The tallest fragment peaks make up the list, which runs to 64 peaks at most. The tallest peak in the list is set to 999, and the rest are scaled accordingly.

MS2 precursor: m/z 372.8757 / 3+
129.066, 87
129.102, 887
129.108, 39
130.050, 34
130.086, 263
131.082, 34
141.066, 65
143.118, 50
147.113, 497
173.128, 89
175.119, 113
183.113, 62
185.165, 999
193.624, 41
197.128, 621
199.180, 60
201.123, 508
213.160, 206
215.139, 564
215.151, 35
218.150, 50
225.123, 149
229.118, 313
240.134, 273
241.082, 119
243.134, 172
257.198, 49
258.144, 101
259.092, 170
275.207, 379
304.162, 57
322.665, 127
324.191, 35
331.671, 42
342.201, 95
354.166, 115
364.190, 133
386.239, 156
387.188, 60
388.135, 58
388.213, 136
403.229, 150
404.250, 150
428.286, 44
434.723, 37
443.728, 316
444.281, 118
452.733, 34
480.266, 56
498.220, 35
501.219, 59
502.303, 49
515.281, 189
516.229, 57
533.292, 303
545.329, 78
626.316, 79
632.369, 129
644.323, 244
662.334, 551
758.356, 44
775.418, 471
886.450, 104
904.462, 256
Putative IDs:
1. LVELEEEKK - very high, 99%
Mods: none
Molecular formula: C49H85N11O18
Calculated monoisotopic mass: 1115.6074 Da
Error: -1.9 ppm
Share of listed intensity explained: 76%
Bond coverage: 7 of 8
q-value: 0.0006
Residues whose order the peaks leave open: L1-V2
Matched peaks:
y1-H2O: 129.102
y1-NH3: 130.086
y1: 147.113
a2: 185.165
y3-H2O++: 193.624
internal VE-CO: 201.123
b2: 213.160
internal EL-CO: 215.139
internal EL-H2O: 225.123
internal VE: 229.118
internal EE-H2O: 241.082
internal EL: 243.134
y2-H2O: 257.198
y4-H2O++: 258.144
internal EE: 259.092
y2: 275.207
y5-H2O++: 322.665
b3-H2O: 324.191
y5++: 331.671
b3: 342.201
y3-H2O: 386.239
internal EEK: 387.188
internal EEE: 388.135
y6++: 388.213
y3: 404.250
y7-H2O++: 443.728
y7++: 452.733
internal ELEE: 501.219
y4-H2O: 515.281
internal EEEK: 516.229
y4: 533.292
y5-H2O: 644.323
y5: 662.334
y6: 775.418
y7-H2O: 886.450
y7: 904.462

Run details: Source species: Marchantia polymorpha. Digestion of the proteins employed trypsin. Fragment spectra were generated by HCD and measured on Orbitrap Exploris 480.